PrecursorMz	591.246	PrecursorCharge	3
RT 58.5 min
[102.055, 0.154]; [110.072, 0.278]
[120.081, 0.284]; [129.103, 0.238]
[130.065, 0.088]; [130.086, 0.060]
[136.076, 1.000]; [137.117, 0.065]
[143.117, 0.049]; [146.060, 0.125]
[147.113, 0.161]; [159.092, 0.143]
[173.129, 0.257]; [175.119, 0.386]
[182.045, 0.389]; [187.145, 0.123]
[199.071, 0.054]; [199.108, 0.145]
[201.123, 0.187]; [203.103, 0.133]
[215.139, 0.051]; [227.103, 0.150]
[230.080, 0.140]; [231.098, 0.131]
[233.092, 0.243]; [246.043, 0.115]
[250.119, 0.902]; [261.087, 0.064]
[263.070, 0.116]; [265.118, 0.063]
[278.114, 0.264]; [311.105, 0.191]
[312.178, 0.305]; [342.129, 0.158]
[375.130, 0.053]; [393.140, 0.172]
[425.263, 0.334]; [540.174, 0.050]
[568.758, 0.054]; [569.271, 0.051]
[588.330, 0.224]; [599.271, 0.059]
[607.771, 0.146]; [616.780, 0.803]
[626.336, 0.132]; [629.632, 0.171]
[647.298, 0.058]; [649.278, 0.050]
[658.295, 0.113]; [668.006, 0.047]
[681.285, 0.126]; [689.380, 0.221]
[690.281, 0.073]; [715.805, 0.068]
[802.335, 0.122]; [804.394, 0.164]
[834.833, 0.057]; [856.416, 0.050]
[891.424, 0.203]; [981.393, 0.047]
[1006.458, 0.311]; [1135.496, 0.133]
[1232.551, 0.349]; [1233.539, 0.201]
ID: NYDM[Oxidation]PEDSDTYLHR
Conf.: 99%
Calculated monoisotopic mass: 1770.7155 Da
Intensity explained: 61%
Bonds covered: 12 of 13
Precursor neutral mass: 1770.716 Da
Residues the ladder does not order: N1-Y2
Annotated peaks:
mz,ion
175.119,y1
312.178,y2
425.263,y3
588.330,y4
689.380,y5
804.394,y6
891.424,y7
1006.458,y8
1135.496,y9
1232.551,y10
616.780,y10(2+)
278.114,b2
393.140,b3
540.174,b4
607.771,y10-H2O(2+)
681.285,y11-H2O(2+)
261.087,b2-NH3
375.130,b3-H2O
250.119,a2
199.108,internal-PE-CO
227.103,internal-PE
263.070,internal-DM[Oxidation]
265.118,internal-TY
342.129,internal-PED
102.055,immonium E
110.072,immonium H
136.076,immonium Y

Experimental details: Sample: Homo sapiens. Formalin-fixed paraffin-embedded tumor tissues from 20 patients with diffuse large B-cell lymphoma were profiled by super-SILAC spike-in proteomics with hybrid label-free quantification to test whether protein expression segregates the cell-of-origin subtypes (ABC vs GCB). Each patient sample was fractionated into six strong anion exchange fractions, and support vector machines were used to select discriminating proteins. Fragmentation: HCD.